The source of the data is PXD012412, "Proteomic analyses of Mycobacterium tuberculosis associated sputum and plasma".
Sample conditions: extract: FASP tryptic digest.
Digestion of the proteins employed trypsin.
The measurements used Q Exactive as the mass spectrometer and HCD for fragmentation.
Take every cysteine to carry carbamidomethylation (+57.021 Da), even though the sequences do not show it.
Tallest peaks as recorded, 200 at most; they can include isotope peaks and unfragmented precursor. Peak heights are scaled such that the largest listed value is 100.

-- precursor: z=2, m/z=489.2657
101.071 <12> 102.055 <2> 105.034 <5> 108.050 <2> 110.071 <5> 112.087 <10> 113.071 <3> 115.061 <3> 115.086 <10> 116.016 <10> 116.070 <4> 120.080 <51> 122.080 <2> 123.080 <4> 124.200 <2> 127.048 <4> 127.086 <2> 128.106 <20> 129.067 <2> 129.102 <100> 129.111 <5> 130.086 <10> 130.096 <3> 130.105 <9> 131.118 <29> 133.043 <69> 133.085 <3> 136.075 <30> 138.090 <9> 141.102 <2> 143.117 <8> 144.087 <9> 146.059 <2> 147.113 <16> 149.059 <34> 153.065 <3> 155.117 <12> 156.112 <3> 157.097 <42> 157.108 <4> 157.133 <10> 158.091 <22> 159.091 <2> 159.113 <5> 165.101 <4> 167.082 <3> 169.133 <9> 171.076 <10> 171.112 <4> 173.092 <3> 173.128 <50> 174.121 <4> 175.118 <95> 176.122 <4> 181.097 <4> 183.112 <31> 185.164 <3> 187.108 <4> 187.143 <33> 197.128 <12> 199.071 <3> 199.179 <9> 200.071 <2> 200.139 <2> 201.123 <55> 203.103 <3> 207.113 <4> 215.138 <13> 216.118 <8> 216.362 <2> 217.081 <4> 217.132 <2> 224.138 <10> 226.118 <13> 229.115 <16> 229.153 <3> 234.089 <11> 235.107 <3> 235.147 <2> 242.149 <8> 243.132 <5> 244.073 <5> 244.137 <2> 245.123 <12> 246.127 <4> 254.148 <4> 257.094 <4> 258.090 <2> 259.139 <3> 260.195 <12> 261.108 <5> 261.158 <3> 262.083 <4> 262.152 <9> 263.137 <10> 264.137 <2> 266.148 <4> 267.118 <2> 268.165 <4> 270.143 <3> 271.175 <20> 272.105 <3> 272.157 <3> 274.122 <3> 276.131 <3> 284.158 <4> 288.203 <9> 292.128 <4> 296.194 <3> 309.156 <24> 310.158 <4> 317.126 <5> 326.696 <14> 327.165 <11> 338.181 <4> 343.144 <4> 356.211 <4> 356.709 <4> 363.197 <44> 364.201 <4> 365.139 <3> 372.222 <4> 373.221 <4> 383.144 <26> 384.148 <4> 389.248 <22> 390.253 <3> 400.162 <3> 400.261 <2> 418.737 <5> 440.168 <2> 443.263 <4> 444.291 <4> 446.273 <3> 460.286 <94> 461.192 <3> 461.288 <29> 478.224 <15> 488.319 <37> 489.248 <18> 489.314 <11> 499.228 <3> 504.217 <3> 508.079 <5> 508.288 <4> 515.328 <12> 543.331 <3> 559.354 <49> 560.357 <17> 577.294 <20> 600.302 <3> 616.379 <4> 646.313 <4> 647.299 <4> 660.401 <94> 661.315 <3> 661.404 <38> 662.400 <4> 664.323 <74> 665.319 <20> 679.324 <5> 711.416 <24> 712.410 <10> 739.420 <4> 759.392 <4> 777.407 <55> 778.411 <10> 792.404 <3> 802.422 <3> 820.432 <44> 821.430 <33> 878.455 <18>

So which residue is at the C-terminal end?
That is arginine (R).

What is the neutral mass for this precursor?
Take the m/z, subtract 1.00728, multiply what remains by 2, and you get 976.517 Da.

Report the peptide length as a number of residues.
It contains 9 residues.

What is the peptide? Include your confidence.
VTISVDTSR, almost certain

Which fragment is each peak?
175.118 y1, 262.152 y2, 363.197 y3, 478.224 y4, 577.294 y5, 664.323 y6, 777.407 y7, 878.455 y8, 201.123 b2, 157.108 y1-18, 158.091 y1-17, 244.137 y2-18, 245.123 y2-17, 461.192 y4-17, 646.313 y6-18, 647.299 y6-17, 759.392 y7-18, 183.112 b2-18, 296.194 b3-18, 173.128 a2, 112.087 Imm-R-17, 129.111 Imm-R, 176.122 y1 isotope, 246.127 y2-17 isotope, 364.201 y3 isotope, 778.411 y7 isotope

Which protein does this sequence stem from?
Immunoglobulin delta heavy chain (P0DOX3, Homo sapiens), residues 69 to 77.

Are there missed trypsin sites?
There are none.

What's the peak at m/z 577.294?
The identity of the m/z 577.294 peak is y5: the last 5 residues (VDTSR), charge 1+.